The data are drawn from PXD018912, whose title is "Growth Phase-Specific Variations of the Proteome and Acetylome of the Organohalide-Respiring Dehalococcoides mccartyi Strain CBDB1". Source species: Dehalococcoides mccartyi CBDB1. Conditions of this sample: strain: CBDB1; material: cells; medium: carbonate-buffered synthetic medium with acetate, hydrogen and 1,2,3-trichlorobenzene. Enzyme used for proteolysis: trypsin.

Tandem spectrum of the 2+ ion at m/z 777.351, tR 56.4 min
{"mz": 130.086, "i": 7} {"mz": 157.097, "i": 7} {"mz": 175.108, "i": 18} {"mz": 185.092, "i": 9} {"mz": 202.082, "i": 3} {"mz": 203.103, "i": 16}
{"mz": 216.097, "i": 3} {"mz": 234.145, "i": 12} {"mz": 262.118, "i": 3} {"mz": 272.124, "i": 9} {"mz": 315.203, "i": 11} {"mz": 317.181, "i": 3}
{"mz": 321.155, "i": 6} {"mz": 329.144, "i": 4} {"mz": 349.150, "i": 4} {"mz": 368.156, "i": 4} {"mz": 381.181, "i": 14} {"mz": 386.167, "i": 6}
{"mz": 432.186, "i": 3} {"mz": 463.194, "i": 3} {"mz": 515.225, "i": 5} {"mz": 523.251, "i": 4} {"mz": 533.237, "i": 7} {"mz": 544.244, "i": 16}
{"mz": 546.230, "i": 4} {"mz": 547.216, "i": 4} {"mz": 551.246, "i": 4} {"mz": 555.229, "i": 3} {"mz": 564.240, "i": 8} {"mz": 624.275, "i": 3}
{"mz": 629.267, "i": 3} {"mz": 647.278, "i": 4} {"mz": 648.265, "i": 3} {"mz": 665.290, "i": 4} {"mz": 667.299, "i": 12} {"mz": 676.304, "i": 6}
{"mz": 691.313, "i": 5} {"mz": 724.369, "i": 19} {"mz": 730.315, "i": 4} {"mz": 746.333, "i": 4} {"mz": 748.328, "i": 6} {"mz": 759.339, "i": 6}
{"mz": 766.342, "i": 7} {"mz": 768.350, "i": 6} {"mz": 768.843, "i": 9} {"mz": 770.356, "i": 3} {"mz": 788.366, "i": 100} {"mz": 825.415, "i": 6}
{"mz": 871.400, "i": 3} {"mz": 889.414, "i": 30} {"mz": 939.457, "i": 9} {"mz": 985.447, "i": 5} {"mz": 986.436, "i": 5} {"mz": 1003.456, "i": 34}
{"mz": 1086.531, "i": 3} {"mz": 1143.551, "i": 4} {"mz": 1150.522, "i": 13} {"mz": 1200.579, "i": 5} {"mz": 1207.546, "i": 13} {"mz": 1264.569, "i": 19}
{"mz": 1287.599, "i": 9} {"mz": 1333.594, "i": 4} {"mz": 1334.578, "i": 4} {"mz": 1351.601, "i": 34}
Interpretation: TTSGGFNTPFYM(+15.99)SK
Estimated probability: 0.99
Modifications: oxidation on M12
Share of listed intensity explained: 87%
Backbone bonds with an ion: 11 of 13
Protein match: Protein NO VEIN C-terminal domain-containing protein (cbdbA1489, A0A916KNB6)
Protein positions: 188-201
Taxon: Dehalococcoides mccartyi
Neutral mass: 1552.687 Da
Residues whose order the peaks leave open: S13-K14
Peaks accounted for: 130.09 y1-NH3, 175.11 a2, 185.09 b2-H2O, 202.08 internal-SGG, 203.10 b2, 216.10 internal-NT, 234.15 y2, 262.12 internal-FN, 272.12 b3-H2O, 317.18 y3-CH4SO, 329.14 b4-H2O, 349.15 internal-SGGF, 381.18 y3, 386.17 b5-H2O, 523.25 a6, 533.24 b6-H2O, 544.24 y4, 551.25 b6, 555.23 internal-PFYM(+15.99), 624.28 y11-NH3^2, 647.28 b7-H2O, 648.27 b7-NH3, 665.29 b7, 667.30 y12-H2O^2, 676.30 y12^2, 691.31 y5, 724.37 y6-CH4SO, 748.33 b8-H2O, 766.34 b8, 768.35 p-H2O^2, 768.84 p-NH3^2, 770.36 y6-H2O, 788.37 y6, 825.42 y7-CH4SO, 871.40 y7-H2O, 889.41 y7, 939.46 y8-CH4SO, 985.45 y8-H2O, 986.44 y8-NH3, 1003.46 y8, 1086.53 y9-CH4SO, 1143.55 y10-CH4SO, 1150.52 y9, 1207.55 y10, 1264.57 y11, 1287.60 y12-CH4SO, 1333.59 y12-H2O, 1334.58 y12-NH3, 1351.60 y12